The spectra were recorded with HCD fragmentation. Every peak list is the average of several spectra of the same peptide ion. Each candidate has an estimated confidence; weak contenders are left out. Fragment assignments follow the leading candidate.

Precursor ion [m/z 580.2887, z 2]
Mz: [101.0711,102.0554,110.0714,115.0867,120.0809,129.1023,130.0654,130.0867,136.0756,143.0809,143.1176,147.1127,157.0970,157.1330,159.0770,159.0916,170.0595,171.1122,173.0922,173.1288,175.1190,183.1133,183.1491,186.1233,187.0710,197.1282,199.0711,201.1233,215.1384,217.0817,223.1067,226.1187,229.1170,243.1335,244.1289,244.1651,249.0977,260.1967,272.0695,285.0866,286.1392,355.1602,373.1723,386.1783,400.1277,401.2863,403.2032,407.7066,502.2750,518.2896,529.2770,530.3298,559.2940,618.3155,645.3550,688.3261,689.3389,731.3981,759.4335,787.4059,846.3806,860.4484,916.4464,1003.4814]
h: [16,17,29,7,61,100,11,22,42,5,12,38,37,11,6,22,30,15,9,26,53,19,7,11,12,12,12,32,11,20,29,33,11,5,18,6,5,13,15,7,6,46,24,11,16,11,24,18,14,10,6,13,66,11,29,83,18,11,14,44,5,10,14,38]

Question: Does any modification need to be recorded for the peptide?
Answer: Yes, as follows: carbamylation on the N-terminus.

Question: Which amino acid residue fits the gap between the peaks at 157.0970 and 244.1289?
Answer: For a gap of 87.0319, the match is serine (S), with residue mass 87.0320.

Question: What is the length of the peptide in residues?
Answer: Number of residues: 10.

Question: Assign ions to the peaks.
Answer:
175.1190 y1 +R
403.2032 y3 +NN
502.2750 y4 +V
559.2940 y5 +G
787.4059 y7 +VE
916.4464 y8 +E
1003.4814 y9 +S
157.0970 b1 +[Carbamyl]-L
244.1289 b2 +S
373.1723 b3 +E
386.1783 y3-NH3
226.1187 b2-H2O
355.1602 b3-H2O
129.1023 a1
159.0770 internal EG-CO
187.0710 internal EG
199.0711 internal SE-H2O
201.1233 internal EV-CO
217.0817 internal SE
229.1170 internal EV
286.1392 internal VEG
102.0554 imm E

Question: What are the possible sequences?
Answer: [Carbamyl]-LSEVEGVNNR - 0.99

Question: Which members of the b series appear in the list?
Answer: b1, b2 and b3.